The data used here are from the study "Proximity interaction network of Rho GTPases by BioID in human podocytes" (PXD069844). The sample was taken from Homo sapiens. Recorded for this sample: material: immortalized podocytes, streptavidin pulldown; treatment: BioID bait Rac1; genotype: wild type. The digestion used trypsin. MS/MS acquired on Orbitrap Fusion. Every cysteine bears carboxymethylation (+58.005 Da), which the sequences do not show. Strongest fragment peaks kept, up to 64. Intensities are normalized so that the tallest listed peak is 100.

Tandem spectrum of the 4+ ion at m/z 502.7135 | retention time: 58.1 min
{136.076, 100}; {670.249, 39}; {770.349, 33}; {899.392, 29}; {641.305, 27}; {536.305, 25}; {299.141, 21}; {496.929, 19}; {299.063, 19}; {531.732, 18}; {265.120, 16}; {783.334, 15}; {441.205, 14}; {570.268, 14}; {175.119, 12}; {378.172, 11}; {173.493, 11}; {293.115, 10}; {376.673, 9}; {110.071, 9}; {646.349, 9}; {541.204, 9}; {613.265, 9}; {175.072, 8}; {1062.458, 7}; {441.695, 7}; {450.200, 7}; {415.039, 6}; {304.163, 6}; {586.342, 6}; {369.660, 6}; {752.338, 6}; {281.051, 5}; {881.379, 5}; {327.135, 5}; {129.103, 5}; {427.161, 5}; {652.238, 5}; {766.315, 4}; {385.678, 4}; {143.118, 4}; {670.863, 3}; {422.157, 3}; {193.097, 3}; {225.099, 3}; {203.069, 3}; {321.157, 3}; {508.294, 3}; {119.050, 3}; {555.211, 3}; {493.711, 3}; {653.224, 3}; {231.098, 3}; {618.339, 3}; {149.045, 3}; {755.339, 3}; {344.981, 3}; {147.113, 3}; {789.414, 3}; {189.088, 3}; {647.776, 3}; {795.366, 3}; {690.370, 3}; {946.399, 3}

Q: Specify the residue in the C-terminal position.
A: Arginine, i.e. R.

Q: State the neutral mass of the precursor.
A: 2006.825 Da [(m/z − 1.00728) × 4].

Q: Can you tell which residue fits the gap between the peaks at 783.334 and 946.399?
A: The distance between the peaks is 163.065, which fits the residue mass of tyrosine (Y), 163.063.

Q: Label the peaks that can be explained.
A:
175.119 y1
304.163 y2
570.268 y4
641.305 y5
321.157 y5++
770.349 y6
385.678 y6++
899.392 y7
450.200 y7++
1062.458 y8
531.732 y8++
613.265 y9++
203.069 b2
427.161 b4
541.204 b5
670.249 b6
783.334 b7
946.399 b8
752.338 y6-H2O
376.673 y6-H2O++
881.379 y7-H2O
652.238 b6-H2O
653.224 b6-NH3
175.072 a2
755.339 a7
225.099 int(SH)
265.120 int(YE-CO)
293.115 int(YE)
299.141 int(YY-CO)
327.135 int(YY)
422.157 int(YEE)
110.071 Imm-H
136.076 Imm-Y

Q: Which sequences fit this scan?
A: DSSHNELYYEEAEHER
Probability: 99%
Close rivals: none found

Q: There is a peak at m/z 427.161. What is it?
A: m/z 427.161, ion b4, the first 4 residues (DSSH), charge 1+.